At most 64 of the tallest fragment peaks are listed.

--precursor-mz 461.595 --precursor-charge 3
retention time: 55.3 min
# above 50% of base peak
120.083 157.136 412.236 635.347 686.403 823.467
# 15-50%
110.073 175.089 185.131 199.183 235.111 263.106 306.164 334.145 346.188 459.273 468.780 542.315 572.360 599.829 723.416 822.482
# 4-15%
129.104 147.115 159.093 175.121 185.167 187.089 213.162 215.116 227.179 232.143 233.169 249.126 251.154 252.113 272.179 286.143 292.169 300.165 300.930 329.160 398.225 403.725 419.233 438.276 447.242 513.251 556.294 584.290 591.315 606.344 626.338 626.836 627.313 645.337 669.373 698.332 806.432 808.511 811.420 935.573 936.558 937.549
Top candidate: IADFIHNLINGR 0.99
Calculated mass: 1381.7466 Da; Share of listed intensity explained: 78%; Bonds covered: 11 of 11; Species: Carnobacterium maltaromaticum; Observed mass: 1381.763 Da; Order not shown by the fragments: none
Peaks accounted for: 110.07 [H immonium] | 120.08 [F immonium] | 157.14 [a2] | 175.12 [y1] | 185.13 [b2] | 199.18 [int(LI-CO)] | 215.12 [y2-NH3] | 227.18 [int(LI)] | 232.14 [y2] | 235.11 [int(DF-CO)] | 251.15 [int(IH)] | 252.11 [int(HN)] | 263.11 [int(DF)] | 329.16 [y3-NH3] | 334.15 [int(ADF)] | 346.19 [y3] | 398.23 [int(FIH)] | 403.73 [y7-NH3 2+] | 412.24 [y7 2+] | 459.27 [y4] | 468.78 [y8 2+] | 513.25 [int(DFIH)] | 542.32 [y9 2+] | 572.36 [y5] | 591.32 [y10-NH3 2+] | 599.83 [y10 2+] | 626.34 [y11-H2O 2+] | 626.84 [y11-NH3 2+] | 635.35 [y11 2+] | 669.37 [y6-NH3] | 686.40 [y6] | 806.43 [y7-NH3] | 811.42 [b7] | 823.47 [y7] | 936.56 [y8]

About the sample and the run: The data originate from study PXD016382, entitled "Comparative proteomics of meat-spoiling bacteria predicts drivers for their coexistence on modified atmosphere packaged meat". Experimental condition: material: bacterial cells; medium: meat simulation medium; time: exponential growth phase. Protease for the digest: trypsin. Which instrument and fragmentation? Q Exactive HF-X and HCD.